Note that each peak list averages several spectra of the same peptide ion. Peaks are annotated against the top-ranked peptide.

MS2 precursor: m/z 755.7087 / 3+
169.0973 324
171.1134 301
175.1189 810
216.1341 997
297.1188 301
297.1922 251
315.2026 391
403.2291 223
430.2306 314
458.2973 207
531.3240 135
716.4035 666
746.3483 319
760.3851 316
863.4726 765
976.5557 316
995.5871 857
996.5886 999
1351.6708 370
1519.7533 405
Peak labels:
mz,ion
175.12,y1 +R
403.23,y3 +LD
531.32,y4 +K
716.40,y6 +GQ
863.47,y7 +F
976.56,y8 +L
1351.67,y11 +SC[Carbamidomethyl]Q
1519.75,y13 +PA
760.39,y13^2
216.13,b2 +SK
315.20,b3 +V
430.23,b4 +D
746.35,b7 +MAN
297.19,b3-18
169.10,internal-PA
Proposed peptide: SKVDMANPASC[Carbamidomethyl]QLFGQKLDR, 0.99
Elemental formula: C95H157N29O31S2; Intensity explained: 71%; Bonds covered: 11 of 19

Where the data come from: The sample material stems from Escherichia coli. Fragmentation method: HCD.